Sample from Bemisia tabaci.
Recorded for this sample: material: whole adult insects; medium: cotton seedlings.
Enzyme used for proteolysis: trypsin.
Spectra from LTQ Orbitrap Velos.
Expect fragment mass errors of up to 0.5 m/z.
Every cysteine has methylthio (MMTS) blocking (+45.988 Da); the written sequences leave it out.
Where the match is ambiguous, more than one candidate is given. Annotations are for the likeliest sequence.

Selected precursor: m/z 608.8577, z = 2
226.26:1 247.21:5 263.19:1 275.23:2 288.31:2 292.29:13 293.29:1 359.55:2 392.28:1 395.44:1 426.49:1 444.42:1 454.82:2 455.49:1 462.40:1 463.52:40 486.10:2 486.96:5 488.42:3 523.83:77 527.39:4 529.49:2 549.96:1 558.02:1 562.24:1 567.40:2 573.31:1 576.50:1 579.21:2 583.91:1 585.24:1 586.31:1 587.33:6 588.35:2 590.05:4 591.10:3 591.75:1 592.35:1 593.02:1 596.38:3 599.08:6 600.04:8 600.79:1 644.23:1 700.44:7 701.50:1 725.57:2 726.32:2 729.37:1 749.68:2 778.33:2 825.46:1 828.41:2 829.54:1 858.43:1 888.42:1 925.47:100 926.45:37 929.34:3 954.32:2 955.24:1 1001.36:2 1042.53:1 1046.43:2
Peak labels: 288.31 is y2 | 488.42 is y4 | 587.33 is y5 | 700.44 is y6 | 828.41 is y7 | 925.47 is y8 | 463.52 is y8^2+ | 527.39 is y9^2+ | 292.29 is b2 | 929.34 is b8 | 600.04 is precursor-H2O^2+ | 588.35 is y5 iso1 | 701.50 is y6 iso1 | 829.54 is y7 iso1 | 926.45 is y8 iso1
Best candidate: YKPQLVEALR [confident, 99%]
Chemical formula: C56H93N15O15
Precursor mass error: +2.7 ppm
Explained intensity: 58%
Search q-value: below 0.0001
Observed mass: 1215.701 Da